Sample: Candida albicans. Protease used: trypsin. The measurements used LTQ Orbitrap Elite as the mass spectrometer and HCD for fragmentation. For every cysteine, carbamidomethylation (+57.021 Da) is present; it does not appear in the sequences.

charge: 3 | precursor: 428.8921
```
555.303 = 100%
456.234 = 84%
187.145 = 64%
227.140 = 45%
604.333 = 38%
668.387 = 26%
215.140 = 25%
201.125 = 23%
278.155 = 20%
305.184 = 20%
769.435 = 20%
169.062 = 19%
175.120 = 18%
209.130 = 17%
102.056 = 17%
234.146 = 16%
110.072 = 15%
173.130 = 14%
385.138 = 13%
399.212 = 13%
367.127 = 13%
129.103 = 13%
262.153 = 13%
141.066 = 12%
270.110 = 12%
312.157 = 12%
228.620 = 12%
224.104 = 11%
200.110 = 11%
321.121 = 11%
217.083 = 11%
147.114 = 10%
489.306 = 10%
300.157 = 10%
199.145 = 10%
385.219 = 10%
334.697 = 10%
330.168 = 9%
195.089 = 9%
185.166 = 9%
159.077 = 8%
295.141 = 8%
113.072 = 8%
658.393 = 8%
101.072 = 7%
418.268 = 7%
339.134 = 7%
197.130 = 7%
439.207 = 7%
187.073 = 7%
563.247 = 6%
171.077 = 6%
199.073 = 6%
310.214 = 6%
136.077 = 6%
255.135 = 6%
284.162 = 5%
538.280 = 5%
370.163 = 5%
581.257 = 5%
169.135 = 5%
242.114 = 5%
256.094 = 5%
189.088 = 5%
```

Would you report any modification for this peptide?
No.

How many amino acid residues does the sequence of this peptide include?
12 residues.

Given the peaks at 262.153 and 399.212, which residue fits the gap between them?
With a residue mass of 137.059, histidine (H) matches the gap of 137.059.

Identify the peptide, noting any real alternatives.
- EGTDLTIVGHSR: 0.99

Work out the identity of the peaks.
175.120 = y1; 262.153 = y2; 399.212 = y3; 200.110 = y3 2+; 456.234 = y4; 228.620 = y4 2+; 555.303 = y5; 278.155 = y5 2+; 668.387 = y6; 334.697 = y6 2+; 769.435 = y7; 385.219 = y7 2+; 187.073 = b2; 439.207 = y4-NH3; 538.280 = y5-NH3; 169.062 = b2-H2O; 270.110 = b3-H2O; 385.138 = b4-H2O; 102.056 = a1; 159.077 = a2; 187.145 = internal LT-CO; 189.088 = internal TD-CO; 195.089 = internal GH; 197.130 = internal LT-H2O; 199.073 = internal TD-H2O; 215.140 = internal LT; 217.083 = internal TD; 312.157 = internal TDL-H2O; 330.168 = internal TDL; 110.072 = H immonium

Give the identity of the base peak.
At m/z 555.303 the ion is y5, which denotes the last 5 residues (VGHSR), charge 1+.

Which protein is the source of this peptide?
Pyruvate dehydrogenase E1 component subunit beta (PDB1, Q5A5V6), residues 252 to 263.

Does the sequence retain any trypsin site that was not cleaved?
Zero.